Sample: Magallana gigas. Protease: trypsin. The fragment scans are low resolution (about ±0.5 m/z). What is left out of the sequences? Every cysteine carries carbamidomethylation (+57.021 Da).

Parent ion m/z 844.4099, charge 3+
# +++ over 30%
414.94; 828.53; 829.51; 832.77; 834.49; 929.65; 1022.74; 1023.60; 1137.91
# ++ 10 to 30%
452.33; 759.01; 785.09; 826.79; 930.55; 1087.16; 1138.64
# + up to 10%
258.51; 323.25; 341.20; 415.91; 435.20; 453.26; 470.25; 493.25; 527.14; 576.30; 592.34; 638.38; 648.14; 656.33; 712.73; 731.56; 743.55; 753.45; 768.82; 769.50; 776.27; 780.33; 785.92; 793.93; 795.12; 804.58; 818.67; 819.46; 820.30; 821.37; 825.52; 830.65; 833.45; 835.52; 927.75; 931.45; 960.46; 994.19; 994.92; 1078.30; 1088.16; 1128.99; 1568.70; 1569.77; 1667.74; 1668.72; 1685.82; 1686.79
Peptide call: EQTEGEYSALEHETVPGVVESLK
Confidence: 99%
Modifications: none | Molecular formula: C109H171N27O42 | Monoisotopic mass: 2530.2075 Da | Cleavages seen: 10 of 22 | Observed mass: 2530.208 Da | Order taken from the database: E1-Q2, E6-S8, L10-E11, H12-T14, G17-K23
Annotated peaks:
341.20: b3-H2O
414.94: y8 2+
470.25: b4-H2O
527.14: b5-H2O
648.14: y12 2+
731.56: y7
759.01: y21 3+
768.82: y14 2+
793.93: b14-H2O 2+
804.58: y15 2+
828.53: y8
829.51: y8 isotope
927.75: y9
929.65: y17 2+ or b17 2+
994.19: y18 2+
1022.74: y19 2+
1087.16: y20 2+
1137.91: y21 2+
1685.82: b15-H2O
1686.79: b15-H2O isotope